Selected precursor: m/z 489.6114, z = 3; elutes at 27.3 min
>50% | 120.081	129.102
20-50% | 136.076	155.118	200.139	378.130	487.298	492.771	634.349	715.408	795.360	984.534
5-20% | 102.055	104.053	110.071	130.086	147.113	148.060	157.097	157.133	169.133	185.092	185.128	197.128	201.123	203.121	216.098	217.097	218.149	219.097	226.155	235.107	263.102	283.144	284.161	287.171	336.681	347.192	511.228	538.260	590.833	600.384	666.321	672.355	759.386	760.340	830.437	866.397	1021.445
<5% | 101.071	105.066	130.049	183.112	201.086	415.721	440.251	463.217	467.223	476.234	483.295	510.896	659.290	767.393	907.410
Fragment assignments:
* 147.11 = y1
* 218.15 = y2
* 347.19 = y3
* 476.23 = y4
* 672.36 = y6
* 336.68 = y6++
* 759.39 = y7
* 984.53 = y9
* 492.77 = y9++
* 590.83 = y11++
* 634.35 = y12++
* 200.14 = b2
* 287.17 = b3
* 483.30 = b5
* 129.10 = y1-H2O
* 130.09 = y1-NH3
* 201.12 = y2-NH3
* 183.11 = b2-NH3
* 487.30 = b10-H2O++
* 284.16 = SPV internal
* 102.06 = immonium E
Leading candidate: AKSPVPKSPVEEAK
Confidence: confident, 99%
Calculated mass: 1465.8140 Da; Error: -1.1 ppm; Intensity explained: 43%; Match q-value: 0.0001; From protein: Neurofilament medium polypeptide (NEFM, P07197); Position in protein: 678-691; Precursor neutral mass: 1465.812 Da; Order taken from the database: A1-K2, P4-V5, P6-K7, P9-V10

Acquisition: Sample: Homo sapiens. Conditions of this sample: material: brain; extract: sarkosyl-insoluble fraction; method: label-free LC-MS/MS, Q Exactive Plus. Digestion protease: trypsin. Precursors were fragmented using HCD.